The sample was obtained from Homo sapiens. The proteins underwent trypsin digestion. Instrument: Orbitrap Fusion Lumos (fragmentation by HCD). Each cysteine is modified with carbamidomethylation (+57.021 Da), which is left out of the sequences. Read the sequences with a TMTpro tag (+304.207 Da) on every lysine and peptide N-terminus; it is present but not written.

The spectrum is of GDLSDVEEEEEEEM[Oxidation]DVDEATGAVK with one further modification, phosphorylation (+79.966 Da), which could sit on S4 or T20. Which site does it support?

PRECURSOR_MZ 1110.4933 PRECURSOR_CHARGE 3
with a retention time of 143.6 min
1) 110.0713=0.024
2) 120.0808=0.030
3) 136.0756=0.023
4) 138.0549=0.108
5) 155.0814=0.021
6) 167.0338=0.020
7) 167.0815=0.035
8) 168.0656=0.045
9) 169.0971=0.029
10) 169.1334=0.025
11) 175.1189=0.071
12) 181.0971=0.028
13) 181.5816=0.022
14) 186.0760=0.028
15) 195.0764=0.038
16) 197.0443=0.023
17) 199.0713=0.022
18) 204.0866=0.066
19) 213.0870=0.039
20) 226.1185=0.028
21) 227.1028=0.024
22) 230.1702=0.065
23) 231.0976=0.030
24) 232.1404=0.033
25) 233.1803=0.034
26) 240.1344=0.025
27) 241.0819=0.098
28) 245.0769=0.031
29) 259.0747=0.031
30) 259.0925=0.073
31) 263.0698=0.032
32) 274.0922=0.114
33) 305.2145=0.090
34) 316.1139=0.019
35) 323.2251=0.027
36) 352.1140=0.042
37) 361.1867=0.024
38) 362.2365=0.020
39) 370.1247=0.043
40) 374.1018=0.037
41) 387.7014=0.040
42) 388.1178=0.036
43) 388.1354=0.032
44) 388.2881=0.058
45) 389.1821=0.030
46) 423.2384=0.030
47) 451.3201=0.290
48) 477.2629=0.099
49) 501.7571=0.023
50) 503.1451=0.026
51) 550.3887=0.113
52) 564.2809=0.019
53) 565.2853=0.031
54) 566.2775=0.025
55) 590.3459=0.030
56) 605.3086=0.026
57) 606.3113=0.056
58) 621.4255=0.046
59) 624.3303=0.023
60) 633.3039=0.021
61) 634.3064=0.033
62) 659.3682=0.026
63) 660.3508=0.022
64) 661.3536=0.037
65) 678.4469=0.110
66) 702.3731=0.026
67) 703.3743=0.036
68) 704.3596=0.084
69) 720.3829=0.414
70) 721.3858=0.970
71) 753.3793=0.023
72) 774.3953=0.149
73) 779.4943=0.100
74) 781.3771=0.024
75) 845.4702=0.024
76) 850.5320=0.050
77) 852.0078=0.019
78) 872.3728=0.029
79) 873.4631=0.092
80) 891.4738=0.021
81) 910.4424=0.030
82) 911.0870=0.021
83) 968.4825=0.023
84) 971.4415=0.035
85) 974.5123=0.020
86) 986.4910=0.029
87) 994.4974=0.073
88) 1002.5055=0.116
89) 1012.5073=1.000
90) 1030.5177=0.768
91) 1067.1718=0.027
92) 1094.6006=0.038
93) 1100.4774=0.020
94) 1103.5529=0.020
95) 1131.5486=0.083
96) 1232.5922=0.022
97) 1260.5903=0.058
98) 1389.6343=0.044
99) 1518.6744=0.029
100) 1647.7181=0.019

The site is S4, that is, GDLS[Phospho]DVEEEEEEEM[Oxidation]DVDEATGAVK. Ion(s) y5+ at 779.4943, y6+ at 850.5320 and y8+ at 1094.6006: match for S4, no match for T20.

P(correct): 99%
Peak labels:
y1+ 451.3201
b5-H3PO4+ 774.3953
b7-H3PO4+ 1002.5055
y2+ 550.3887
y4+ 678.4469
y5+ 779.4943
b2+ 477.2629
b6-H3PO4+ 873.4631
intact tag 305.2145
b8-H3PO4+ 1131.5486
b9-H3PO4+ 1260.5903
y6+ 850.5320
y3+ 621.4255
b10-H3PO4+ 1389.6343
internal EEE-H2O 370.1247
y8+ 1094.6006
b6+ 971.4415
internal EEE 388.1354
b3+ 590.3459
b11-H3PO4+ 1518.6744
b5+ 872.3728
b4-H3PO4+ 659.3682
b1+ 362.2365
b7+ 1100.4774
b12-H3PO4+ 1647.7181
internal DEA 316.1139